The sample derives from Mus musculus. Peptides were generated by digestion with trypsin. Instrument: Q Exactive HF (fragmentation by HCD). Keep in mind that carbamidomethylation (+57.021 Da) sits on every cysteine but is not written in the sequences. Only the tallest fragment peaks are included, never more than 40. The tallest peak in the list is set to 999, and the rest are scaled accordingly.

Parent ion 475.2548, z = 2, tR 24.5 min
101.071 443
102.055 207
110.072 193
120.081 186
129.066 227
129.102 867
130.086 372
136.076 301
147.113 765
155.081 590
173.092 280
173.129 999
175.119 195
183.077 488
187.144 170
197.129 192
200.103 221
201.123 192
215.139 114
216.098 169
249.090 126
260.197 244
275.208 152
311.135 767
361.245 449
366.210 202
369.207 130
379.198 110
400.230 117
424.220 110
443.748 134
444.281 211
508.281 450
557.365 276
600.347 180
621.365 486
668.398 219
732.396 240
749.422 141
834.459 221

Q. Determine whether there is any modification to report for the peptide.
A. Yes, the peptide is modified: oxidation on M5.

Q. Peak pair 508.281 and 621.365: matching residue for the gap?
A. For a gap of 113.084, the match is leucine or isoleucine (L/I), with residue mass 113.084.

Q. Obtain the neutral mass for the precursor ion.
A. 948.495 Da, where the mass equals 2 times (m/z − 1.00728).

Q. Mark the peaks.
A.
129.102: y1-H2O
311.135: b3-H2O
147.113: y1
183.077: b2-H2O
621.365: y5
508.281: y4
361.245: y3
101.071: immonium Q
130.086: y1-NH3
173.092: a2
557.365: y5-CH4SO
260.197: y2
732.396: y6-NH3
200.103: internal AQ
444.281: y4-CH4SO
102.055: a1
366.210: y6-H2O++
197.129: internal TL-H2O
187.144: internal TL-CO
749.422: y6
249.090: internal M[Oxidation]T
215.139: internal TL
424.220: b4-H2O

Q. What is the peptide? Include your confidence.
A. EAQLM[Oxidation]TLK
Conf.: confident
Other candidates: none in contention